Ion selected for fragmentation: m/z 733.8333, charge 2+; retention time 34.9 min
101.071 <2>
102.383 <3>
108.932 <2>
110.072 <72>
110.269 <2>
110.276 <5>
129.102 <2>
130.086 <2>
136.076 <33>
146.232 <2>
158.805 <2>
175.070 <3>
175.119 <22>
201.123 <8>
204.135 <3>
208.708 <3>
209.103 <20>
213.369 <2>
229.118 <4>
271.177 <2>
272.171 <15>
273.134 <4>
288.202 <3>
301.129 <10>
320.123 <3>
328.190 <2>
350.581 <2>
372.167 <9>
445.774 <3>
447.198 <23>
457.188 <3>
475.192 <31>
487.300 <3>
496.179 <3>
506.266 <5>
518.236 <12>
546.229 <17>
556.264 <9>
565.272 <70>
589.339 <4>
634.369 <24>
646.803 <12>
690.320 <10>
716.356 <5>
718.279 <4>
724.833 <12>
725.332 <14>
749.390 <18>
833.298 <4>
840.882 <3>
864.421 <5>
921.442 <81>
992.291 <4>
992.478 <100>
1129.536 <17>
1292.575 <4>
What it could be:
  SSYHAGDDFAQLR [99%]
PTMs: none; Calculated monoisotopic mass: 1465.6586 Da; Precursor mass error: -4.5 ppm; Intensity explained: 88%; Cleavages seen: 11 of 12; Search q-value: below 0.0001; Stretches of unproven order: A10-Q11
Fragment ions: 992.478 y9; 921.442 y8; 110.072 imm(H); 565.272 y10^2; 136.076 imm(Y); 475.192 b4; 634.369 y5; 447.198 a4; 175.119 y1; 209.103 internal HA; 749.390 y6; 1129.536 y10; 546.229 b5; 725.332 precursor-H2O^2+i; 518.236 a5; 646.803 y11^2; 724.833 precursor-H2O^2; 301.129 internal YH; 690.320 y12^2; 556.264 y10-H2O^2; 372.167 internal YHA; 864.421 y7; 273.134 internal YH-CO; 833.298 b8; 718.279 b7; 487.300 y4; 320.123 b3-H2O; 288.202 y2; 457.188 b4-H2O; 175.070 b2; 271.177 y2-NH3; 101.071 imm(Q)

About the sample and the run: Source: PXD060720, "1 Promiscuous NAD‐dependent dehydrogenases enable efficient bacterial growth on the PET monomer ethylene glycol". The sample was taken from Paracoccus denitrificans SD1. The sample: material: cells. Enzymatic digestion was performed using trypsin. The measurements used Orbitrap Exploris 480 as the mass spectrometer and HCD for fragmentation.